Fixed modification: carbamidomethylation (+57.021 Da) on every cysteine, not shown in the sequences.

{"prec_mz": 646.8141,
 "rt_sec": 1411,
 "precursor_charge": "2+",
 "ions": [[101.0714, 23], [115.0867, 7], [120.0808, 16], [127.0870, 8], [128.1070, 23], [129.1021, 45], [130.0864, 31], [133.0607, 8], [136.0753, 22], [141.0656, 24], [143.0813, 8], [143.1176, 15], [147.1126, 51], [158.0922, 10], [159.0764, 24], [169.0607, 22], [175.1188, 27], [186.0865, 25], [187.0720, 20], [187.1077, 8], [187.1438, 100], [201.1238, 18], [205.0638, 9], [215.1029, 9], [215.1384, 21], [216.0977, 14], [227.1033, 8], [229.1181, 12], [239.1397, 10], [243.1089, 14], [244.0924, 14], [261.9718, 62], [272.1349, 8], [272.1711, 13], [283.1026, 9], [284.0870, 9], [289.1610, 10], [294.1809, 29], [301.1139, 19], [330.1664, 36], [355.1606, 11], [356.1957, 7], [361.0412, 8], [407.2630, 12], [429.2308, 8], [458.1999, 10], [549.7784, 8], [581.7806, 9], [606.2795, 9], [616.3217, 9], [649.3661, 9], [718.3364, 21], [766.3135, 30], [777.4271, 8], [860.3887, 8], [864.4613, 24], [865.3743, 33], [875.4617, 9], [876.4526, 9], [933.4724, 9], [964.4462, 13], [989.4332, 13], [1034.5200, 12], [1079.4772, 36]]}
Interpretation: ANDQSQNQLFK 0.99
PTMs: none
Molecular formula: C54H85N17O20
Monoisotopic mass: 1291.6157 Da
Error: -1.6 ppm
Matched intensity: 30%
Backbone bonds with an ion: 8 of 10
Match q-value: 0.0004
Peak annotations:
ion	m/z
y1	147.1126
y2	294.1809
y3	407.2630
y5	649.3661
y6	777.4271
y7	864.4613
b2	186.0865
b3	301.1139
y1-H2O	129.1021
y1-NH3	130.0864
b2-NH3	169.0607
b3-H2O	283.1026
b3-NH3	284.0870
a2	158.0922
internal-QSQN	458.1999
imm(Q)	101.0714
imm(F)	120.0808
Probably co-isolated: TIDVVCTSENR, charge 2, m/z 647.31; its peaks: y1 175.1188, b2 215.1384, y2 289.1610, b3 330.1664, b4 429.2308, y5 606.2795, y6 766.3135, y8 964.4462, y9 1079.4772

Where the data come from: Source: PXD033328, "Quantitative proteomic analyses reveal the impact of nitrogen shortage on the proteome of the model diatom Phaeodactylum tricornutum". The sample derives from Phaeodactylum tricornutum. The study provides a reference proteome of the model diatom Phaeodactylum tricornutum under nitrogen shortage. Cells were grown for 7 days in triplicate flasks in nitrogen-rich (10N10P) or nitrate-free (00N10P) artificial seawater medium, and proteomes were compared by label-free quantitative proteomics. Conditions of this sample: strain: Pt1 CCMP2561; material: cells; time: 7 days. Enzyme used for proteolysis: trypsin. MS instrument: Q Exactive HF | fragmentation: HCD.